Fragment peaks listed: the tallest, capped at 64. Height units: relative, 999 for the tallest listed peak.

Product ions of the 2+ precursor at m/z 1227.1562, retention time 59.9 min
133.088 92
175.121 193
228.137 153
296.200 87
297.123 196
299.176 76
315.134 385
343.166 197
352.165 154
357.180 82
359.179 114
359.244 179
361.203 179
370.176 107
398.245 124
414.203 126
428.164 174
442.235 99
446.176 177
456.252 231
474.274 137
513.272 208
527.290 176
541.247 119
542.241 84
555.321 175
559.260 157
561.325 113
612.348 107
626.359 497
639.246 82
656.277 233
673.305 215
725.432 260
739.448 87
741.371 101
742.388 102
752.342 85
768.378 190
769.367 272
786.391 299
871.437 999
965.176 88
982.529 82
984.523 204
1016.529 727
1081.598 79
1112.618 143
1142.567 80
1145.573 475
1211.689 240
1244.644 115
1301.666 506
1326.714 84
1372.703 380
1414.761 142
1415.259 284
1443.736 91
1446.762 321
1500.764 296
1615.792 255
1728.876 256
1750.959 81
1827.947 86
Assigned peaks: 175.121 (y1); 228.137 (int(GAV)); 299.176 (int(GAVA)); 315.134 (int(DGAA)); 343.166 (int(DGAV)); 357.180 (int(LDGA)); 361.203 (y2); 456.252 (b5); 555.321 (b6); 561.325 (y4); 626.359 (b7); 725.432 (b8); 1016.529 (y8); 1081.598 (b12); 1145.573 (y9); 1244.644 (y10); 1301.666 (y11); 1372.703 (y12); 1443.736 (y13); 1500.764 (y14); 1615.792 (y15); 1728.876 (y16); 1827.947 (y17)
Best hit: VLDGAVAVLDGAAGVEPQTETVWR
Estimated confidence: 0.99
Alternative assignments: none found
Modified residues: none
Chemical formula: C108H173N29O36
Monoisotopic mass: 2452.2598 Da
Mass error: +15.5 ppm
Explained intensity: 45%
Cleavages seen: 15 of 23
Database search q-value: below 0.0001
Precursor neutral mass: 2452.298 Da
Stretches of unproven order: V1-A5, P17-E20, T21-V22

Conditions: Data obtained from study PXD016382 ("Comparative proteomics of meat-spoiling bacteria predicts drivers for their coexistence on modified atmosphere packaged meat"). Recorded for this sample: material: bacterial cells; medium: meat simulation medium; time: exponential growth phase. The sample was digested using trypsin. The spectra come from Q Exactive HF-X, and fragmentation was by HCD.